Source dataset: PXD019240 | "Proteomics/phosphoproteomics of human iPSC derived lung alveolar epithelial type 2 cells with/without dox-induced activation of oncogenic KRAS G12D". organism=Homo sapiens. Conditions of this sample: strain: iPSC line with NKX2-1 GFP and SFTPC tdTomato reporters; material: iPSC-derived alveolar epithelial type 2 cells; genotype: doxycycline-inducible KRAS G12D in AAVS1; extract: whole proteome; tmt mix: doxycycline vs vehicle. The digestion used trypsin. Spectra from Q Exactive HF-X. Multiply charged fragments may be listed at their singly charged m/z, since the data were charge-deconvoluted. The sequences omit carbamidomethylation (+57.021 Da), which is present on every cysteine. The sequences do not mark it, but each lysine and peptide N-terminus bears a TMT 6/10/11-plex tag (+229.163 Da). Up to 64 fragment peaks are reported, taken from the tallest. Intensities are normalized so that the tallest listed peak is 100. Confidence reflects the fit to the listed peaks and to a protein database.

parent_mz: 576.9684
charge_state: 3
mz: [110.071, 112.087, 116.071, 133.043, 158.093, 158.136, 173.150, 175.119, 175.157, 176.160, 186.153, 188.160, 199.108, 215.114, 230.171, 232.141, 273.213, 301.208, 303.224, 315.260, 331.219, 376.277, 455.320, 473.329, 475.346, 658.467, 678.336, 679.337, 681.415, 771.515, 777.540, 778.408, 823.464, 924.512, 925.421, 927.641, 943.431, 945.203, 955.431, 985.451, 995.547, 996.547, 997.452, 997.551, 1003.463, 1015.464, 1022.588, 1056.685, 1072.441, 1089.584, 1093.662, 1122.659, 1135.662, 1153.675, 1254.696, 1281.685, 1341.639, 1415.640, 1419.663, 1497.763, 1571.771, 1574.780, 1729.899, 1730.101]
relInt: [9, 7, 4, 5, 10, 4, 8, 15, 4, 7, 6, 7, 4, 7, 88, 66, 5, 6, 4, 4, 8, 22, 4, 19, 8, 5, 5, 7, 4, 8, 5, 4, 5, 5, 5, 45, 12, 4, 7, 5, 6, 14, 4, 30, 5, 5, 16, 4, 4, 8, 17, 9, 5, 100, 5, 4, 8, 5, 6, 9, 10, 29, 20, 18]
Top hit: AKFCGVCTDGR
Match confidence: 0.99
Monoisotopic mass: 1727.8853 Da | Bonds covered: 6 of 10 | Precursor neutral mass: 1727.883 Da
Interpreted peaks: whole tag (230.171); y2 (232.141); b5 (1022.588); y1 (175.119); y1-NH3 (158.093); b9 (1497.763); immonium R-NH3 (112.087); y2-NH3 (215.114); b1 (301.208); a3 (777.540); b2 (658.467); a1 (273.213); immonium C(cam) (133.043); b7 (1281.685)